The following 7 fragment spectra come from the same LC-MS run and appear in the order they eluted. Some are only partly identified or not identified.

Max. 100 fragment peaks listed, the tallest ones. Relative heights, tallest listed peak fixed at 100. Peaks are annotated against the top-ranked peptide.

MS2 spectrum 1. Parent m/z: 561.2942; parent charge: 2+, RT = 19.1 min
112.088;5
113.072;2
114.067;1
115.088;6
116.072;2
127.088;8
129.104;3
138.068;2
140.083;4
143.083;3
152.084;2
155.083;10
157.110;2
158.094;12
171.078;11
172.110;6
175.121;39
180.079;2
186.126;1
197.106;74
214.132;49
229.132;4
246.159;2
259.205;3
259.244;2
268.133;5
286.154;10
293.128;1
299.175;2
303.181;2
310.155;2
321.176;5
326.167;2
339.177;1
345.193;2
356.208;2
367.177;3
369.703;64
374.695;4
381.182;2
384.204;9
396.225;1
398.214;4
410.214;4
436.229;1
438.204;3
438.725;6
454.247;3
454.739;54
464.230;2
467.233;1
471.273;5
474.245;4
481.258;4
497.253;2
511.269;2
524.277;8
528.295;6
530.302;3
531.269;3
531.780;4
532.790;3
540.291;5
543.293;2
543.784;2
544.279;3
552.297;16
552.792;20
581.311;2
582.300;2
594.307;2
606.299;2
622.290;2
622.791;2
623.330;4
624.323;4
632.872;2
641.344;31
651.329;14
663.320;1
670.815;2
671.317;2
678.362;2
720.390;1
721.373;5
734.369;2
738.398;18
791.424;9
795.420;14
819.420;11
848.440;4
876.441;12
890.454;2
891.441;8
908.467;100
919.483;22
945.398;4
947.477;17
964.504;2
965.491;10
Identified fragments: 175.12 is y_1 +R; 246.16 is y_2 +A; 303.18 is y_3 +G; 471.27 is y_5 +PA; 528.30 is y_6 +G; 641.34 is y_7 +P(ox); 321.18 is y_7²⁺; 738.40 is y_8 +P; 369.70 is y_8²⁺; 795.42 is y_9 +G; 398.21 is y_9²⁺; 908.47 is y_10 +P(ox); 454.74 is y_10²⁺; 532.79 is y_11²⁺ +R; 214.13 is b_2 +GR; 384.20 is b_4 +P(ox)G; 481.26 is b_5 +P; 594.31 is b_6 +P(ox); 651.33 is b_7 +G; 326.17 is b_7²⁺; 374.70 is b_8²⁺ +P; 819.42 is b_9 +A; 410.21 is b_9²⁺; 876.44 is b_10 +G; 438.73 is b_10²⁺; 947.48 is b_11 +A; 474.25 is b_11²⁺; 157.11 is y_1-H2O; 158.09 is y_1-NH3; 229.13 is y_2-NH3; 286.15 is y_3-NH3; 356.21 is y_4-H2O; 454.25 is y_5-NH3; 511.27 is y_6-NH3; 624.32 is y_7-NH3; 721.37 is y_8-NH3; 891.44 is y_10-NH3; 524.28 is y_11-NH3²⁺; 197.11 is b_2-NH3; 310.16 is b_3-NH3; 367.18 is b_4-NH3; 464.23 is b_5-NH3; 623.33 is a_7; 791.42 is a_9; 919.48 is a_11; 552.30 is prec-H2O²⁺; 552.79 is prec-NH3²⁺; 127.09 is internal-GP-CO; 143.08 is internal-P(ox)G-CO; 155.08 is internal-GP; 171.08 is internal-P(ox)G; 268.13 is internal-P(ox)GP; 381.18 is internal-P(ox)GPP(ox); 438.20 is internal-P(ox)GPP(ox)G; 467.23 is internal-P(ox)GPAGA; 112.09 is Imm-R-NH3
Ranking:
1. GRP(ox)GPP(ox)GPAGAR (confidence 75%)

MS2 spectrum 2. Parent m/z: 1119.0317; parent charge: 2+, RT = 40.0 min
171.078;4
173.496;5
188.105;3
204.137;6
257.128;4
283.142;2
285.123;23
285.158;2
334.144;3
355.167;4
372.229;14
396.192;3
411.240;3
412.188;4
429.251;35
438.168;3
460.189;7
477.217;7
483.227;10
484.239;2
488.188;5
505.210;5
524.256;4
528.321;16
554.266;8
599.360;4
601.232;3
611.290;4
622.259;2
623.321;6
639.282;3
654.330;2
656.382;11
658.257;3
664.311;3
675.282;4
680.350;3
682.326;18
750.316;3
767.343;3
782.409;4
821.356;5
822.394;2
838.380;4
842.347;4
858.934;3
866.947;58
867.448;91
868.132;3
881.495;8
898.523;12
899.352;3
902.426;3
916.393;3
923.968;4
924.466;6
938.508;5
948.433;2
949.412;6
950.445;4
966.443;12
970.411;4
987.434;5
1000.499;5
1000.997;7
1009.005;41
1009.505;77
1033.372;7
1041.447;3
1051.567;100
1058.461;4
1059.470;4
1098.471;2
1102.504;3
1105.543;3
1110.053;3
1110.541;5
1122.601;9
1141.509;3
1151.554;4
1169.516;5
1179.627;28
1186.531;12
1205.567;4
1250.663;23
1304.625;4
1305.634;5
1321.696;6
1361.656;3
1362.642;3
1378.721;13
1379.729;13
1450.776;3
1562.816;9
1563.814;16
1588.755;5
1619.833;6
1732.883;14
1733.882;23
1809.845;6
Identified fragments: 204.14 is y_2 +GK; 372.23 is y_4 +PA; 429.25 is y_5 +G; 528.32 is y_6 +V; 599.36 is y_7 +A; 656.38 is y_8 +G; 881.50 is y_10 +PQ; 1051.57 is y_12 +P(ox)G; 1122.60 is y_13 +A; 1179.63 is y_14 +G; 1250.66 is y_15 +A; 1321.70 is y_16 +A; 1378.72 is y_17 +G; 1562.82 is y_19 +P(ox)A; 1619.83 is y_20 +G; 1732.88 is y_21 +P(ox); 866.95 is y_21²⁺; 923.97 is y_22²⁺ +N; 1009.01 is y_24²⁺ +P(ox)G; 334.14 is b_3 +GYP(ox); 505.21 is b_5 +GN; 675.28 is b_7 +P(ox)G; 916.39 is b_10 +P(ox)AG; 987.43 is b_11 +A; 1058.46 is b_12 +A; 1186.53 is b_14 +GA; 1000.50 is y_24-NH3²⁺; 488.19 is b_5-NH3; 601.23 is b_6-NH3; 658.26 is b_7-NH3; 842.35 is b_9-NH3; 970.41 is b_11-NH3; 1041.45 is b_12-NH3; 1098.47 is b_13-NH3; 477.22 is a_5; 1110.54 is prec-NH3²⁺; 171.08 is internal-P(ox)G; 257.13 is internal-QGA; 283.14 is internal-GPQ; 285.12 is internal-P(ox)GN; 285.16 is internal-GAVG; 355.17 is internal-P(ox)GP(ox)A; 396.19 is internal-P(ox)GPQ; 412.19 is internal-P(ox)GP(ox)AG; 483.23 is internal-P(ox)GP(ox)AGA; 524.26 is internal-P(ox)GPQGA; 867.45 is y_21²⁺ M+1; 924.47 is y_22²⁺ M+1; 1001.00 is y_24-NH3²⁺ M+1; 1009.51 is y_24²⁺ M+1; 1059.47 is b_12 M+1; 1379.73 is y_17 M+1; 1733.88 is y_21 M+1
Ranking:
1. GYP(ox)GNP(ox)GP(ox)AGAAGAP(ox)GPQGAVGPAGK (confidence 75%)

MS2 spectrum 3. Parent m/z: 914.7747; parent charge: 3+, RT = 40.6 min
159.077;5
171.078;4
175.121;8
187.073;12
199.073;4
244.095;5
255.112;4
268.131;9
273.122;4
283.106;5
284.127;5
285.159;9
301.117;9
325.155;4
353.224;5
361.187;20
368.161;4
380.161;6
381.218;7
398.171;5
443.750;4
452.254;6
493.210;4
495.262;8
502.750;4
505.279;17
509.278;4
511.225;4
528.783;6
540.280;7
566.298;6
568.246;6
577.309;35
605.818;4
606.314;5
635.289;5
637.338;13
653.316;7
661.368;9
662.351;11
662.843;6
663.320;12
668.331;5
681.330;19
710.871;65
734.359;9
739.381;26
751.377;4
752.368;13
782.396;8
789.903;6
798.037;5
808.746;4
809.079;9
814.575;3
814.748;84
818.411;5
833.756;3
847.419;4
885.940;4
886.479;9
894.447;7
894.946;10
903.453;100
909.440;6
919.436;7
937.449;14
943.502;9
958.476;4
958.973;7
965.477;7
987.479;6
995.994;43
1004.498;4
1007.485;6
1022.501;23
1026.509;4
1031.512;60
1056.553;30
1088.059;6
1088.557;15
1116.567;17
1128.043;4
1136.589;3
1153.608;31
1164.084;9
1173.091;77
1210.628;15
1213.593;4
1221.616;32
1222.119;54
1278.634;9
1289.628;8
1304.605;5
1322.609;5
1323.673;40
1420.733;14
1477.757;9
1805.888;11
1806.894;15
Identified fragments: no assignments
Ranking: no peptide assigned

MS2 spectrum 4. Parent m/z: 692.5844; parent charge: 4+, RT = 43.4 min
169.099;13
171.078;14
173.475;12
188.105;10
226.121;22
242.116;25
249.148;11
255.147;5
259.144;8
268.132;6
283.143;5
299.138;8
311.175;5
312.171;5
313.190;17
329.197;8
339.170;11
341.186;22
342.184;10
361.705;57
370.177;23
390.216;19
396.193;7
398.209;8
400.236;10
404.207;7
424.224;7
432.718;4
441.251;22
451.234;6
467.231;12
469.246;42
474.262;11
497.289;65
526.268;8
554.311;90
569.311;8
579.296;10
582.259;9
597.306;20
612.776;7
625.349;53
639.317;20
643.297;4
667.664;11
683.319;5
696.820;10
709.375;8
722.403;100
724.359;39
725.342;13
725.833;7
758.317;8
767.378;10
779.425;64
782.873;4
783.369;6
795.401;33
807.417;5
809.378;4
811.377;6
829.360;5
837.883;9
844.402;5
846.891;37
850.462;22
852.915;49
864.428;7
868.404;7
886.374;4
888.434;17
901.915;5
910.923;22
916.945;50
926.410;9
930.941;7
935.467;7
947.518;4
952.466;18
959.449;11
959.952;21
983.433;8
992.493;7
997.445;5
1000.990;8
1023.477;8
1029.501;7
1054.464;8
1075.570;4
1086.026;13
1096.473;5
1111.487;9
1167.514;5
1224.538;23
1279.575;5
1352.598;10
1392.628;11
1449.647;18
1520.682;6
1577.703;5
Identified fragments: 329.20 is y_3 +PGR; 400.24 is y_4 +A; 554.31 is y_6 +PG; 597.31 is y_12²⁺; 795.40 is y_16²⁺; 299.14 is b_3 +GQP(ox); 469.25 is b_5 +GL; 639.32 is b_7 +P(ox)G; 312.17 is y_3-NH3; 451.23 is b_5-H2O; 441.25 is a_5
Ranking:
1. GQP(ox)GLP(ox)GPSGQP(ox)GLP(ox)GP(ox)P(ox)GQHGFPGAPGR (confidence 35%)

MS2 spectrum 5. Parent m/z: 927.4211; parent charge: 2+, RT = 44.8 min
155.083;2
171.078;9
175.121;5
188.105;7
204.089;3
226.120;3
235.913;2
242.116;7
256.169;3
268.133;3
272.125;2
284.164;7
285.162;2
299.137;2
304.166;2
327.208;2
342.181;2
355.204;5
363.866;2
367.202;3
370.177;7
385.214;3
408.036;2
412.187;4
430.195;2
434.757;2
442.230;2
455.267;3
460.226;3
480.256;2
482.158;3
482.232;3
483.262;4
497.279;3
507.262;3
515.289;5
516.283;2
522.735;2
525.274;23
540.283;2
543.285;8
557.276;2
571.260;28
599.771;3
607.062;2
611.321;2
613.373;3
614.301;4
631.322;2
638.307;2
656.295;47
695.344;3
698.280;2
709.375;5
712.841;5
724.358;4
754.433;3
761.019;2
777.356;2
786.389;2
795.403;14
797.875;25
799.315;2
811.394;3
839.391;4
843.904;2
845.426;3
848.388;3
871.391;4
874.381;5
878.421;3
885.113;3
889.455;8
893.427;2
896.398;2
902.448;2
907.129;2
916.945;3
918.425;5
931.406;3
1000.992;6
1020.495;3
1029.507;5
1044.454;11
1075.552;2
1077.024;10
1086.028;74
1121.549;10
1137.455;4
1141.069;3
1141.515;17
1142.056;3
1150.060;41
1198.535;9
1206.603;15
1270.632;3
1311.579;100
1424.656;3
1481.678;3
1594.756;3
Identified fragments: 175.12 is y_1 +R; 460.23 is y_4 +P(ox)GD; 557.28 is y_5 +P; 614.30 is y_6 +G; 874.38 is y_8 +P(ox)M(ox); 931.41 is y_9 +G; 1044.45 is y_10 +P(ox); 522.74 is y_10²⁺; 1141.52 is y_11 +P; 571.26 is y_11²⁺; 1198.54 is y_12 +G; 599.77 is y_12²⁺; 1311.58 is y_13 +P(ox); 656.30 is y_13²⁺; 1424.66 is y_14 +L; 712.84 is y_14²⁺; 1481.68 is y_15 +G; 1594.76 is y_16 +P(ox); 797.88 is y_16²⁺; 848.39 is y_17²⁺ +T; 430.20 is b_5; 543.29 is b_6 +L; 839.39 is y_17-H2O²⁺; 242.12 is b_3-H2O; 412.19 is b_5-H2O; 525.27 is b_6-H2O; 695.34 is b_8-H2O; 515.29 is a_6; 918.43 is prec-H2O²⁺; 155.08 is internal-GP; 171.08 is internal-P(ox)G; 268.13 is internal-P(ox)GP; 284.16 is internal-P(ox)GL; 385.21 is internal-TP(ox)GL
Ranking:
1. TGTP(ox)GLP(ox)GPP(ox)GP(ox)M(ox)GPP(ox)GDR (confidence 75%)

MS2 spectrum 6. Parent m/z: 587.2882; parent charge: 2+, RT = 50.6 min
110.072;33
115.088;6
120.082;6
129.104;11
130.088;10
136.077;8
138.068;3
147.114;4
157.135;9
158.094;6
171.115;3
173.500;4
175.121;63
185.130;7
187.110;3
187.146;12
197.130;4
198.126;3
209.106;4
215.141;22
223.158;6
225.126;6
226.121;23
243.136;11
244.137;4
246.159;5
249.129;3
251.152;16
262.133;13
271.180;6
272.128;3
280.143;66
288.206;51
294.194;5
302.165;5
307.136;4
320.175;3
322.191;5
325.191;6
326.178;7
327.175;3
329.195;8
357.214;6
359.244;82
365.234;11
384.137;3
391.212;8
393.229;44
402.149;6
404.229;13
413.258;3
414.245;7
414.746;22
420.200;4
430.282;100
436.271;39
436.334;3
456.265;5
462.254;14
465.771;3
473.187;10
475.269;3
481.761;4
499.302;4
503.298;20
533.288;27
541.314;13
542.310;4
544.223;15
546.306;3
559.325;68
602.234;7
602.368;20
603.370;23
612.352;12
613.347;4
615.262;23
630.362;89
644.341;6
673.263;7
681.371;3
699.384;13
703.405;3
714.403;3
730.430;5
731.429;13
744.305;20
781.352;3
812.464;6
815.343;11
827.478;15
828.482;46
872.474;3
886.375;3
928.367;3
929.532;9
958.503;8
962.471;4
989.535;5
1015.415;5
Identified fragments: 175.12 is y_1 +R; 288.21 is y_2 +L; 359.24 is y_3 +A; 430.28 is y_4 +A; 559.33 is y_5 +E; 630.36 is y_6 +A; 781.35 is y_7 +C(triox); 280.14 is b_3 +AAH; 393.23 is b_4 +L; 544.22 is b_5 +C(triox); 615.26 is b_6 +A; 744.31 is b_7 +E; 815.34 is b_8 +A; 886.38 is b_9 +A; 158.09 is y_1-NH3; 271.18 is y_2-NH3; 413.26 is y_4-NH3; 541.31 is y_5-H2O; 612.35 is y_6-H2O; 262.13 is b_3-H2O; 115.09 is a_2; 365.23 is a_4; 157.14 is internal-AL-CO; 185.13 is internal-AL; 209.11 is internal-AH; 223.16 is internal-HL-CO; 251.15 is internal-HL; 272.13 is internal-AEA; 322.19 is internal-AHL; 402.15 is internal-HLC(triox); 473.19 is internal-AHLC(triox); 110.07 is Imm-H
Ranking:
1. AAHLC(triox)AEAALR (confidence 90%)

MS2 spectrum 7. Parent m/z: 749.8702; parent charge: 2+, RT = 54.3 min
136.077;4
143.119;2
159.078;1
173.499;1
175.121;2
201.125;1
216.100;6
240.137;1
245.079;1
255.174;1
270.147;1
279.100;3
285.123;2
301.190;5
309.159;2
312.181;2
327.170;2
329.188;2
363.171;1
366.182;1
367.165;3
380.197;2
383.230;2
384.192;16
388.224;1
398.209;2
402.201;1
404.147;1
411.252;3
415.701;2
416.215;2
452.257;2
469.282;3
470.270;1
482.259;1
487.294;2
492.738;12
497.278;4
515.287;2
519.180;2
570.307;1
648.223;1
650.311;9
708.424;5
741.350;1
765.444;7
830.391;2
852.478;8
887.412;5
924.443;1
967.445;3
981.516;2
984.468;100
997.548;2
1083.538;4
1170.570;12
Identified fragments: 175.12 is y_1 +R; 570.31 is y_6; 830.39 is y_8 +P(ox)M(ox); 415.70 is y_8²⁺; 887.41 is y_9 +G; 984.47 is y_10 +P; 492.74 is y_10²⁺; 1083.54 is y_11 +V; 1170.57 is y_12 +S; 159.08 is b_2 +SA; 216.10 is b_3 +G; 329.19 is b_4 +I; 416.22 is b_5 +S; 515.29 is b_6 +V; 967.45 is y_10-NH3; 398.21 is b_5-H2O; 497.28 is b_6-H2O; 301.19 is a_4; 388.22 is a_5; 487.29 is a_6; 201.13 is internal-IS
Ranking:
1. SAGISVPGP(ox)M(ox)GPSGPR (confidence 65%)

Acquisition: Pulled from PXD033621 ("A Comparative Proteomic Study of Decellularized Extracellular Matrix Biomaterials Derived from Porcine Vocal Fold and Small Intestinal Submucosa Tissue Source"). The sample was prepared from Sus scrofa. Vocal fold dECM made by NaCl lysis, nuclease and isopropanol washes, then cryomilling. Lysates run as a single stacking gel band, reduced with DTT, alkylated with iodoacetic acid, trypsin digested. Nano-LC C18 3 h gradient, Orbitrap Fusion, HCD top speed. Recorded for this sample: material: small intestinal submucosa; treatment: decellularized (commercial). The protein sample was treated with trypsin for digestion. Mass spectrometer used: Orbitrap Fusion.